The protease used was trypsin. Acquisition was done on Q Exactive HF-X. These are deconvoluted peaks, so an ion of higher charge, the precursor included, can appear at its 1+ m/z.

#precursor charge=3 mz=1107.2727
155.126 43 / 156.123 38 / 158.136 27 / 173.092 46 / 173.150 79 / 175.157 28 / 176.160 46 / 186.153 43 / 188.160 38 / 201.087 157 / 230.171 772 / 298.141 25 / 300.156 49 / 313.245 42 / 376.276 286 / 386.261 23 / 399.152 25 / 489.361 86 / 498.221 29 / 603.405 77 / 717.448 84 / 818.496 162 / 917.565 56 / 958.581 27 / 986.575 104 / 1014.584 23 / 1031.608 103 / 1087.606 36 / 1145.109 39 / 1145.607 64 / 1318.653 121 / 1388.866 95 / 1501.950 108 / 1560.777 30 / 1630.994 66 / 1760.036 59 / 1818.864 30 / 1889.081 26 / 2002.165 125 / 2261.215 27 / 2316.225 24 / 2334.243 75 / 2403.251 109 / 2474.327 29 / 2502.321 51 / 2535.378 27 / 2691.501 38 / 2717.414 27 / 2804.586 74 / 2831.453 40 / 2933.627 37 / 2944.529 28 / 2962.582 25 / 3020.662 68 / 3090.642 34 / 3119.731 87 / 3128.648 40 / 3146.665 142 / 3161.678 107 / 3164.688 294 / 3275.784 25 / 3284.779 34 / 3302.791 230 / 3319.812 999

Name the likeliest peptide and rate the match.
AEVSELK[TMT6plex]C[Carbamidomethyl]GDLEEELK[TMT6plex]NVTNNLK[TMT6plex]
Confidence: secure, 99%

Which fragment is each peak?
173.092 -> a2; 201.087 -> b2; 230.171 -> intact tag; 300.156 -> b3; 376.276 -> y1; 489.361 -> y2; 498.221 -> b5-H2O; 603.405 -> y3; 717.448 -> y4; 818.496 -> y5; 917.565 -> y6; 958.581 -> a7; 986.575 -> b7; 1014.584 -> y7-NH3; 1031.608 -> y7; 1087.606 -> y15²⁺; 1145.109 -> b16²⁺; 1145.607 -> b16²⁺ M+1; 1318.653 -> b10; 1388.866 -> y8; 1501.950 -> y9; 1560.777 -> b12; 1630.994 -> y10; 1760.036 -> y11; 1818.864 -> b14; 1889.081 -> y12; 2002.165 -> y13; 2316.225 -> y16-H2O; 2334.243 -> y16; 2403.251 -> b17; 2474.327 -> a18; 2502.321 -> b18; 2691.501 -> y17; 2717.414 -> b20; 2804.586 -> y18; 2831.453 -> b21; 2933.627 -> y19; 2944.529 -> b22; 3020.662 -> y20; 3119.731 -> y21; 3319.812 -> p

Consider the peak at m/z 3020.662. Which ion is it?
The peak at m/z 3020.662 belongs to y20, i.e. the last 20 residues (SELKCGDLEEELKNVTNNLK), charge 1+.

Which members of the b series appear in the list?
b2, b3, b7, b10, b12, b14, b16, b17, b18, b20, b21 and b22.

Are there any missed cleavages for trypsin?
2: after K7 and K16.

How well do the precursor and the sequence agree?
Theoretical m/z 1107.2723; mass error +0.4 ppm.